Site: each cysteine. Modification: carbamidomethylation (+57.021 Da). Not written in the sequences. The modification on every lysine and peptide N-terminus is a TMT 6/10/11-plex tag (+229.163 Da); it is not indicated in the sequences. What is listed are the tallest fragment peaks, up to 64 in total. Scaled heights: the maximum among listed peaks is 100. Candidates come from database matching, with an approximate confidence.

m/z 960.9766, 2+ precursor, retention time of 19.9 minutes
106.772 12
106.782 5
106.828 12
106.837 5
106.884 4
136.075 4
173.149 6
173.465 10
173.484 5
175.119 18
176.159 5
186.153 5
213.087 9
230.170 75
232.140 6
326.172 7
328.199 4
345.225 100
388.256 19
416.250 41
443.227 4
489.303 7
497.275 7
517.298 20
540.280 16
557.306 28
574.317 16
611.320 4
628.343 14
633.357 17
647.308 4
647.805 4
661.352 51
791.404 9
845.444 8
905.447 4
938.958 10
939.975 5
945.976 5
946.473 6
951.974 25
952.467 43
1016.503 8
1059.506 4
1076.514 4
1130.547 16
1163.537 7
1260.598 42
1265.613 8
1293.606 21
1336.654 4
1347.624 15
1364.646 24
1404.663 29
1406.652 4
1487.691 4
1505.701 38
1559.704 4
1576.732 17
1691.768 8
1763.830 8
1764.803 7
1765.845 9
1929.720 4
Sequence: WTGSPSNGNYAPDLGR, near certain
Mods: only the fixed ones | Mass error: +3.0 ppm | Bonds covered: 13 of 15 | Protein match: Uncharacterized protein (CHLRE_02g077850v5, A0A2K3E0A7) | Location: 672-687
Identified fragments: 175.119: y1, 232.140: y2, 345.225: y3, 557.306: y5, 628.343: y6, 791.404: y7, 905.447: y8, 1076.514: y10, 1163.537: y11, 1260.598: y12, 1347.624: y13, 1404.663: y14, 1505.701: y15, 416.250: b1, 517.298: b2, 574.317: b3, 661.352: b4, 845.444: b6, 1016.503: b8, 1130.547: b9, 1293.606: b10, 1364.646: b11, 1576.732: b13, 328.199: y3-NH3, 443.227: y4-NH3, 540.280: y5-NH3, 611.320: y6-NH3, 1487.691: y15-H2O, 1559.704: b13-NH3, 388.256: a1, 489.303: a2, 633.357: a4, 1265.613: a10, 1336.654: a11, 951.974: precursor-H2O++, 952.467: precursor-NH3++, 213.087: int(PD), 326.172: int(PDL), 136.075: immonium Y, 230.170: cleaved tag

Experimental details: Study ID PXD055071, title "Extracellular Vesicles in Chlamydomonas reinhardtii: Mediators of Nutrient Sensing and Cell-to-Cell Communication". The sample analysed here came from Chlamydomonas reinhardtii. The sample: material: extracellular vesicles from culture medium. The peptides result from digestion with trypsin. Fragment spectra were generated by HCD and measured on Orbitrap Fusion.